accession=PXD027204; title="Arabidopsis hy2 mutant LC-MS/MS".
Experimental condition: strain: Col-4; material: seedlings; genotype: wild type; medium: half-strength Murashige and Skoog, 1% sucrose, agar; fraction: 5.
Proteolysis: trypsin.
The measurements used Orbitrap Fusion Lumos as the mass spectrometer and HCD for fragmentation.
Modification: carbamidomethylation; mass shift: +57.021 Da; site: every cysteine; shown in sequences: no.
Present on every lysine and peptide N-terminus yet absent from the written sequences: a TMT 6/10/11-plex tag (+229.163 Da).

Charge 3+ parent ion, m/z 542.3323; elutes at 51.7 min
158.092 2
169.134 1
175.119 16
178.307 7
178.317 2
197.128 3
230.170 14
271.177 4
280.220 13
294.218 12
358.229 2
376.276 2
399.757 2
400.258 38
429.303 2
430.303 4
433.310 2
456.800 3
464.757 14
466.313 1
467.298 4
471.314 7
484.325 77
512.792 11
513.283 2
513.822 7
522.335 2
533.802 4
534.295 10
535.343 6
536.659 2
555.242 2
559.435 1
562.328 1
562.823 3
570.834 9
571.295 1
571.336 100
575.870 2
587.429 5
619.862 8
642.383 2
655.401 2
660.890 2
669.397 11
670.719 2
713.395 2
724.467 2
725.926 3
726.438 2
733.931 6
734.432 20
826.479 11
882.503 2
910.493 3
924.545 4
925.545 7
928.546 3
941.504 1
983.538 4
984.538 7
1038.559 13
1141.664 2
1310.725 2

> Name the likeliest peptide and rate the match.
KPDLNDPVLR
Chance of being right: 99%

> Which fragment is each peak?
158.092 y1-NH3, 169.134 int PV-CO, 175.119 y1, 197.128 int PV, 230.170 cleaved tag, 271.177 y2-NH3, 294.218 b1^2, 400.258 b3^2, 456.800 b4^2, 466.313 y4-H2O, 467.298 y4-NH3, 484.325 y4, 513.822 b5^2, 536.659 prec-NH3^3, 555.242 int PDLND, 559.435 a1, 562.328 b6-H2O^2, 562.823 b6-NH3^2, 571.336 b6^2, 587.429 b1, 619.862 b7^2, 669.397 b8^2, 713.395 y6, 826.479 y7, 941.504 y8, 1038.559 y9, 1141.664 b6

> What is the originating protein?
Cytochrome b6-f complex subunit 4 (petD, P56774), residues 6 to 15.